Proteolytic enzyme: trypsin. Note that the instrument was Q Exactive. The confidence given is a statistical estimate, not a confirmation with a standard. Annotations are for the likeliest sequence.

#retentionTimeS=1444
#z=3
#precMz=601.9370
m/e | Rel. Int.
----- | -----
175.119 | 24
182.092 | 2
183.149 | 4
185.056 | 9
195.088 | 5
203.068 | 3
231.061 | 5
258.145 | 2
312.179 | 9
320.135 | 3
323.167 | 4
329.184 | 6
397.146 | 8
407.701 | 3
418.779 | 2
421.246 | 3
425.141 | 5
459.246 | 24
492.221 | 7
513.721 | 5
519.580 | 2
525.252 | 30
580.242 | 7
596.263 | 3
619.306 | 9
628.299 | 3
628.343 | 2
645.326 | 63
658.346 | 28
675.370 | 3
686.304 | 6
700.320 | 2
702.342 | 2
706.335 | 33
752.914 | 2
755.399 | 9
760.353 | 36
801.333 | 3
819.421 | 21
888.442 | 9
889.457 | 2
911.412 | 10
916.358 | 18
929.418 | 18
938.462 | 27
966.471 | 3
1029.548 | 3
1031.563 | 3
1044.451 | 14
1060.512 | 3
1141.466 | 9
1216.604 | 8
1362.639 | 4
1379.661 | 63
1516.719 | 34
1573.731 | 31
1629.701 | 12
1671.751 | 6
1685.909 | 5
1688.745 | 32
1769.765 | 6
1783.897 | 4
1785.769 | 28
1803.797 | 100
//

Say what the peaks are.
175.119: y1 +R, 312.179: y2 +H, 459.246: y3 +F, 645.326: y4 +W, 323.167: y4 2+, 760.353: y5 +D, 888.442: y6 +K, 1216.604: y9 +RGD, 1379.661: y10 +Y, 1516.719: y11 +H, 1573.731: y12 +G, 525.252: y12 3+, 231.061: b2 +DD, 425.141: b4 +GH, 801.333: b7 +YRG, 916.358: b8 +D, 1044.451: b9 +K, 580.242: b10 2+ +D, 1629.701: b13 +WFH, 628.299: y4-NH3, 1362.639: y10-NH3, 1671.751: y13-NH3, 513.721: b9-H2O 2+, 1141.466: b10-H2O, 203.068: a2, 397.146: a4, 596.263: p-NH3 3+, 1803.797: p, 195.088: internal-GH, 492.221: internal-YRGD

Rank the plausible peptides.
DDGHYRGDKDWFHR
Est. probability: 99%